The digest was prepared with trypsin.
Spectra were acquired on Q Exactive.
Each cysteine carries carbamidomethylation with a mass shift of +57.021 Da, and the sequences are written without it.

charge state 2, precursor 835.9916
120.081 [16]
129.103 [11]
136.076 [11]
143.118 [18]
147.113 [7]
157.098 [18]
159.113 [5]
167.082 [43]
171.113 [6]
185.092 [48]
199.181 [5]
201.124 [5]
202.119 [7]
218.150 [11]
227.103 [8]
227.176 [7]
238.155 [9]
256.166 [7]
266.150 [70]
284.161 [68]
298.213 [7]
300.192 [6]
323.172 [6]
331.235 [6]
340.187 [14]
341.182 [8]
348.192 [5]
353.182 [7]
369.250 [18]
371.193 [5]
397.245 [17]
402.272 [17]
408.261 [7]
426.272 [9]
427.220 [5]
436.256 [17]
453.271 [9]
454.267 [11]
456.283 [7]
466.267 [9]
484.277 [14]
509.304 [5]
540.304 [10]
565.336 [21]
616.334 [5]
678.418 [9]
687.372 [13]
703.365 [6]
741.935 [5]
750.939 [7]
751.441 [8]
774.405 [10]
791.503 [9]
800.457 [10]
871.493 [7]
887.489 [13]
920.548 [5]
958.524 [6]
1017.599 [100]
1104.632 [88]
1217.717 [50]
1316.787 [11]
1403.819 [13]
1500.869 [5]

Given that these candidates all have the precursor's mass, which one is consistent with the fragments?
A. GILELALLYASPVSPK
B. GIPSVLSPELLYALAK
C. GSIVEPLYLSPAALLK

Answer: B

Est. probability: 0.99
Fragment annotation: 129.103: y1-H2O | 136.076: Y immonium | 143.118: a2 | 147.113: y1 | 157.098: internal PS-CO | 167.082: internal PS-H2O | 171.113: b2 | 185.092: internal PS | 199.181: internal LL-CO | 201.124: y2-NH3 | 218.150: y2 | 227.103: internal PE | 227.176: internal LL | 256.166: internal ALA | 266.150: internal PSV-H2O | 284.161: internal PSV | 300.192: internal SVL | 331.235: y3 | 340.187: internal PEL | 348.192: internal LYA | 397.245: internal IPSV | 402.272: y4 | 426.272: a5 | 427.220: internal LSPE | 436.256: b5-H2O | 453.271: internal PELL | 454.267: b5 | 484.277: internal PSVLS | 509.304: y9(2+) | 565.336: y5 | 616.334: internal PELLY | 678.418: y6 | 687.372: internal PELLYA | 741.935: y14-H2O(2+) | 750.939: y14(2+) | 751.441: b8 | 791.503: y7 | 920.548: y8 | 1017.599: y9 | 1104.632: y10 | 1217.717: y11 | 1316.787: y12 | 1403.819: y13 | 1500.869: y14